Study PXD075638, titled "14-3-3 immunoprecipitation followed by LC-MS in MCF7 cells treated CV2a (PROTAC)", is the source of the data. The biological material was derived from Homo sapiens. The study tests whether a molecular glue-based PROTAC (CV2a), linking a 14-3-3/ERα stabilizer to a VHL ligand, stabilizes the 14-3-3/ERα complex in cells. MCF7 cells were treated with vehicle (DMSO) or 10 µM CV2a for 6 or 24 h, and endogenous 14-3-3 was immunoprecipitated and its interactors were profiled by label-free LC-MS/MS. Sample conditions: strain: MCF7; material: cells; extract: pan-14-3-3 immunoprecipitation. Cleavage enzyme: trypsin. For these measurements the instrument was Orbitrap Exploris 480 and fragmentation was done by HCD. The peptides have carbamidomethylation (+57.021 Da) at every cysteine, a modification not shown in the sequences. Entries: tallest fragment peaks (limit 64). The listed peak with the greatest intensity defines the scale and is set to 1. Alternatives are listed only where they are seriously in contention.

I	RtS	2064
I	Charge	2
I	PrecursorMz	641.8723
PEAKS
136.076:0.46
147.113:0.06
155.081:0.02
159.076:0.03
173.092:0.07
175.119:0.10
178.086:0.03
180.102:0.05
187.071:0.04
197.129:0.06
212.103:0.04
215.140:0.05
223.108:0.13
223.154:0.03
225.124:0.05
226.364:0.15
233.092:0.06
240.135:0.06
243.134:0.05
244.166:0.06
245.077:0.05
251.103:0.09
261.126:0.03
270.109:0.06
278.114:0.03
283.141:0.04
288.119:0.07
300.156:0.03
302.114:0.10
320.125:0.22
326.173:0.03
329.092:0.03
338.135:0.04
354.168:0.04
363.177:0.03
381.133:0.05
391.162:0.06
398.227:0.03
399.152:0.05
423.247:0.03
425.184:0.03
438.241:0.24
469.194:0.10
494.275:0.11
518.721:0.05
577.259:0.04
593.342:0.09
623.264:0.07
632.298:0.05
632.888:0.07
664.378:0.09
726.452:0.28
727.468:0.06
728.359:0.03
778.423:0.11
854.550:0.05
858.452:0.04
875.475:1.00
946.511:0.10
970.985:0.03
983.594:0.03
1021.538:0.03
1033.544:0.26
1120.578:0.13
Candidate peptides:
* EGLEKPVEIIR (prob. 0.90)
Modifications: none
Chemical formula: C57H99N15O18
Calculated mass: 1281.7293 Da
Precursor error: +0.6 ppm
Intensity explained: 10%
Bond coverage: 5 of 10
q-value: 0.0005
Protein match: Probable ATP-dependent RNA helicase DDX20 (DDX20, Q9UHI6)
Position in protein: 604-614
Organism: Homo sapiens
Measured neutral mass: 1281.730 Da
Labelled peaks: 175.119 is y1; 726.452 is y6; 854.550 is y7; 983.594 is y8; 187.071 is b2; 300.156 is b3; 159.076 is a2
Probably co-isolated: YSSAPNAVAFTR, 2+, precursor 642.32. Ions: 251.103 is b2; 338.135 is b3; 494.275 is y4; 593.342 is y5; 664.378 is y6; 778.423 is y7; 875.475 is y8; 946.511 is y9; 1033.544 is y10; 1120.578 is y11